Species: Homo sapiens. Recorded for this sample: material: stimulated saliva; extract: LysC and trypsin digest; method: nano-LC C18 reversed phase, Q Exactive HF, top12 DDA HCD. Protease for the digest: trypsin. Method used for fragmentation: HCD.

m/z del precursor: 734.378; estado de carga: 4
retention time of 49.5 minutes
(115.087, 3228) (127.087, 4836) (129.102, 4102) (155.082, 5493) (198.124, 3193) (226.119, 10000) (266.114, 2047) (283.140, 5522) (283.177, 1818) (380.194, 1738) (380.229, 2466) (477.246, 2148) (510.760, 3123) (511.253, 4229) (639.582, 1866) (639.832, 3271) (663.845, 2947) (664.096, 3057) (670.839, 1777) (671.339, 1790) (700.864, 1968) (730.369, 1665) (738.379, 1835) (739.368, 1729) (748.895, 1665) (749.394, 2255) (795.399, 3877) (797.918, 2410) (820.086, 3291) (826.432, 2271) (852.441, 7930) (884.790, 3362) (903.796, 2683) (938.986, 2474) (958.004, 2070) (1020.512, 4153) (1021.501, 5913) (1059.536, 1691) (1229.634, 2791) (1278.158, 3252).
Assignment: PQGPPPQGGNKPQGPPPPGKPQ[Deamidated]GPPPQGDK (confidence 0.90)
Modifications: deamidation on Q22; Chemical formula: C130H200N38O40; Calculated mass: 2933.4784 Da; Bonds covered: 12 of 29; Precursor neutral mass: 2933.483 Da; Residues whose order the peaks leave open: P1-Q2, P6-K11, P12-Q13, P17-K20, P21-Q22, P24-K30
Fragment assignments:
* 127.087 = internal GP-28
* 129.102 = y1-18
* 155.082 = internal GP
* 198.124 = a2
* 226.119 = b2
* 266.114 = b3-17
* 283.140 = b3
* 283.177 = internal PGK
* 380.194 = b4
* 380.229 = internal PPGK
* 477.246 = b5
* 511.253 = y10(2+)
* 663.845 = y27(4+)
* 664.096 = y27(4+) 13C
* 670.839 = b14(2+)
* 671.339 = b14(2+) 13C
* 700.864 = y14(2+)
* 738.379 = y7
* 749.394 = y15(2+)
* 795.399 = y8
* 797.918 = y16(2+)
* 820.086 = y25(3+)
* 826.432 = y17(2+)
* 852.441 = y26(3+)
* 884.790 = y27(3+)
* 903.796 = y28(3+)
* 938.986 = y19(2+)
* 1021.501 = y10
* 1229.634 = y25(2+)
* 1278.158 = y26(2+)